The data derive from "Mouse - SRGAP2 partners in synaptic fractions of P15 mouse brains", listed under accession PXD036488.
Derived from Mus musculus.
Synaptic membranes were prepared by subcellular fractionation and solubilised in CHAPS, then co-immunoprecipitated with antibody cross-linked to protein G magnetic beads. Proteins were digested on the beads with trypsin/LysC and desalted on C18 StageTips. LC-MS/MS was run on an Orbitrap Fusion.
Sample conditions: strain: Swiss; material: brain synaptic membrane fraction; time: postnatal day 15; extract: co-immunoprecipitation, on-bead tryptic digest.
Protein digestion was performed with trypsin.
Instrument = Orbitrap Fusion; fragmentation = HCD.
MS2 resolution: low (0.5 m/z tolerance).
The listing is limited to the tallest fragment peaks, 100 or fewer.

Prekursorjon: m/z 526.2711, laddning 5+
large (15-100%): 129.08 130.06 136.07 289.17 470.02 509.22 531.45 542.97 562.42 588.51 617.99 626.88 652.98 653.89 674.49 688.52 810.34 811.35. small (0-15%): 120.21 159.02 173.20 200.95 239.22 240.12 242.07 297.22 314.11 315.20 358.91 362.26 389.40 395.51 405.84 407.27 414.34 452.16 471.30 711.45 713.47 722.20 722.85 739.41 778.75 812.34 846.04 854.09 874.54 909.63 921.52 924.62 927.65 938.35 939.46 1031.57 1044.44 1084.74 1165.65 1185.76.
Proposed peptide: GRGLSLSRFSWGAEGQKPGFGYGGR (prob. 0.99)
PTMs: none; Share of listed intensity explained: 59%; Bonds covered: 12 of 24; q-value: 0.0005; Precursor neutral mass: 2626.319 Da; Residues whose order the peaks leave open: G1-S5, L6-R8, F9-S10, W11-G12, G15-Q16, G19-F20, G23-R25
Matched peaks:
y3 +GGR 289.17
y4 +Y 452.16
y5 +G 509.22
y7 +GF 713.47
y8 +P 810.34
y8²⁺ 405.84
y9 +K 938.35
y9²⁺ 470.02
y11²⁺ +GQ 562.42
y12²⁺ +E 626.88
b5 471.30
b8²⁺ +LSR 414.34
b10²⁺ +FS 531.45
b12²⁺ +WG 652.98
b13²⁺ +A 688.52
y12-H2O²⁺ 617.99
immonium Y 136.07
immonium W 159.02
y8 isotope 811.35
y9 isotope 939.46